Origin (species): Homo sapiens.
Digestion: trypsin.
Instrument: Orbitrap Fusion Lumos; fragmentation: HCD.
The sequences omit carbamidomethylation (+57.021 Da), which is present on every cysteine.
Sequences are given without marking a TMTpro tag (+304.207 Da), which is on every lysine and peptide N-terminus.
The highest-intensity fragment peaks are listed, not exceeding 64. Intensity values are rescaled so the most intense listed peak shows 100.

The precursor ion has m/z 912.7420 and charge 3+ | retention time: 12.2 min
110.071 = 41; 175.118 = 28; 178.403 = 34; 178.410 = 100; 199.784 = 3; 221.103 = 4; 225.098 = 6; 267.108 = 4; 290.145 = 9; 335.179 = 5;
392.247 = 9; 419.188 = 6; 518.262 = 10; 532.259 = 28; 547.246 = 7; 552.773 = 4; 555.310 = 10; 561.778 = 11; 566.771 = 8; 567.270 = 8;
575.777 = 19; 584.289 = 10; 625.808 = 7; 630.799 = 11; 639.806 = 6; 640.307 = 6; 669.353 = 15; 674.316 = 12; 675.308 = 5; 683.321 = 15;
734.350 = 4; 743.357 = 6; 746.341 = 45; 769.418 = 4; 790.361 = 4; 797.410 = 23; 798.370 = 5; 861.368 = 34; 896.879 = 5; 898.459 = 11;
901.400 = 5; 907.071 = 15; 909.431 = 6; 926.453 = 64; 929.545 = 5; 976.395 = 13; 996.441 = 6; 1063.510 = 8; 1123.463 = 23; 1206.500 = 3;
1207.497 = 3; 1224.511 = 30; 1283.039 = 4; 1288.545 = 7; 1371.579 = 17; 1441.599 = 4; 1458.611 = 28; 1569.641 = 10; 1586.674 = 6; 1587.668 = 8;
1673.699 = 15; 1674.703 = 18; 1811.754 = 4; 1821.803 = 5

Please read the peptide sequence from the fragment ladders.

The uncharged mass of the precursor at m/z 912.7420 (3+) is 2735.204 Da.

We read the y series from the C-terminus, starting from water plus a proton (19.018):
y1 175.118: +156.100 = R
y2 290.145: +115.027 = D
y3 419.188: +129.043 = E
y4 547.246: +128.058 = Q
y5 675.308: +128.062 = Q
y6 746.341: +71.033 = A
y7 861.368: +115.027 = D
y8 976.395: +115.027 = D
y9 1123.463: +147.068 = F
y10 1224.511: +101.048 = T
y11 1371.579: +147.068 = F
y12 1458.611: +87.032 = S
y13 1586.674: +128.063 = Q
y14 1673.699: +87.025 = S
Remaining mass between the last y ion and MH+: 1062.51 = a gap, not read here

b-ion ladder, read starting at the N-terminus, from a single proton (1.007):
b1 392.247: +391.240 = S with the terminal +304.21
b2 555.310: +163.063 = Y
b3 669.353: +114.043 = N
b4 797.410: +128.057 = Q
b5 926.453: +129.043 = E
b6 1063.510: +137.057 = H

Result: SYNQEHSQSFTFDDAQQEDR, 2735.202 Da (calculated).

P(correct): 99%
Fragment ions:
m/z 110.071: imm H
m/z 175.118: y_1
m/z 225.098: internal-HS
m/z 267.108: internal-EH
m/z 290.145: y_2
m/z 392.247: b_1
m/z 419.188: y_3
m/z 532.259: b_6^2
m/z 547.246: y_4
m/z 555.310: b_2
m/z 566.771: b_7-H2O^2
m/z 567.270: b_7-H2O^2+i
m/z 575.777: b_7^2
m/z 630.799: b_8-H2O^2
m/z 639.806: b_8^2
m/z 640.307: b_8^2+i
m/z 669.353: b_3
m/z 674.316: b_9-H2O^2
m/z 675.308: y_5
m/z 683.321: b_9^2
m/z 746.341: y_6
m/z 769.418: a_4
m/z 797.410: b_4
m/z 798.370: b_11-H2O^2
m/z 861.368: y_7
m/z 896.879: y_15-H2O^2
m/z 898.459: a_5
m/z 907.071: precursor-NH3^3
m/z 909.431: b_5-NH3
m/z 926.453: b_5
m/z 976.395: y_8
m/z 1063.510: b_6
m/z 1123.463: y_9
m/z 1206.500: y_10-H2O
m/z 1207.497: y_10-H2O+i
m/z 1224.511: y_10
m/z 1371.579: y_11
m/z 1458.611: y_12
m/z 1569.641: y_13-NH3
m/z 1586.674: y_13
m/z 1587.668: y_13+i
m/z 1673.699: y_14
m/z 1674.703: y_14+i